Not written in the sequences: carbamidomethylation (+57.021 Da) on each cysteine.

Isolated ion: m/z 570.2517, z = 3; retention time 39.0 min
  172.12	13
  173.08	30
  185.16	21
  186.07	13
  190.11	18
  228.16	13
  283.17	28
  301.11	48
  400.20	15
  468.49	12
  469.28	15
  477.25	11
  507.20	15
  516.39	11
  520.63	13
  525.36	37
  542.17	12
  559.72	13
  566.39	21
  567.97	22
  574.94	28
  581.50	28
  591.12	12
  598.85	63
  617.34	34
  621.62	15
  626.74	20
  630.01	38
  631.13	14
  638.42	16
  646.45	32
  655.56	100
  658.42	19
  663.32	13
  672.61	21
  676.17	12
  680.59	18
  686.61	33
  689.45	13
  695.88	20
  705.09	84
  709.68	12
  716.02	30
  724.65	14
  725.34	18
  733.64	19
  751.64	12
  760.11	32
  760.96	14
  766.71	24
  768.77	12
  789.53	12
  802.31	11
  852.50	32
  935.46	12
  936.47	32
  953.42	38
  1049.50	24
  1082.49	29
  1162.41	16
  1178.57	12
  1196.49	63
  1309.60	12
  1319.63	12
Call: DGQVINETSHHDDLE
Reliability: firm, 99%
PTMs: none
Molecular formula: C69H105N21O30
Theoretical neutral mass: 1707.7336 Da
Precursor error: -0.2 ppm
Share of listed intensity explained: 45%
Source protein: Vimentin (VIM, A0A6J0UNM8)
Taxon: Pogona vitticeps
Observed mass: 1707.733 Da
Residues whose order the peaks leave open: D1-G2, S9-E15
Assignments:
173.08: b2
283.17: b3-18
301.11: b3
400.20: b4
477.25: y8^2
542.17: y9^2
598.85: y10^2
646.45: y11-18^2
655.56: y11^2
658.42: b12-18^2
695.88: y12-18^2
705.09: y12^2
716.02: b13-18^2
768.77: y13^2
852.50: y7
953.42: y8
1082.49: y9
1196.49: y10
1309.60: y11

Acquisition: Taxonomy: Pogona vitticeps. Enzymatic digestion was performed using trypsin. The peptides were measured on Orbitrap Fusion Lumos. MS2 resolution: low (0.5 m/z tolerance).